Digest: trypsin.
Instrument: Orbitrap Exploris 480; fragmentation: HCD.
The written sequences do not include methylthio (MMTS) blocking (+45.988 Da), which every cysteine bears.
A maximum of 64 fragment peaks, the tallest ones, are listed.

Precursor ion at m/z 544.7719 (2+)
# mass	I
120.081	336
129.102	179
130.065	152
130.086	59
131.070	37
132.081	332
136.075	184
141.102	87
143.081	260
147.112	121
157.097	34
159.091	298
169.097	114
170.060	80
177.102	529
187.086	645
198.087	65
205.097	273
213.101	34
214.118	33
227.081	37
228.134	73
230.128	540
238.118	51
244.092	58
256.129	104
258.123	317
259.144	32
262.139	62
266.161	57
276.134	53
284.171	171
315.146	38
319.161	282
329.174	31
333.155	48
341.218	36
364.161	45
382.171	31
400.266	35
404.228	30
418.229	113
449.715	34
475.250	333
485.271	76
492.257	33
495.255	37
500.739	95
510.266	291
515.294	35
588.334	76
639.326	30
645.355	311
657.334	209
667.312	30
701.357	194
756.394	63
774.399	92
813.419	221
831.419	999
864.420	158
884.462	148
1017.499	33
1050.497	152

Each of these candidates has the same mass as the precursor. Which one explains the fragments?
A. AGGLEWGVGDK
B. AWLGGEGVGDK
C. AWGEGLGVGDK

Best fit: C
Matches (b and y ions) = 6 for A, 8 for B and 12 for C.

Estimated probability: 99%
Explained peaks:
- y1, 147.112
- y2, 262.139
- y3, 319.161
- y4, 418.229
- y5, 475.250
- y6, 588.334
- y7, 645.355
- y8, 774.399
- y9, 831.419
- y10, 1017.499
- b2, 258.123
- b3, 315.146
- y1-H2O, 129.102
- y1-NH3, 130.086
- y8-H2O, 756.394
- y10-NH3++, 500.739
- a2, 230.128
- GV internal, 157.097
- GLG internal, 228.134
- GEG internal, 244.092
- Imm-W, 159.091
Apparently also in the isolation window: AAAPASIWYGEDRPK [z=3] - b2 143.081, b3 214.118, y3 400.266, y4 515.294, y6 701.357, y7 864.420, y8 1050.497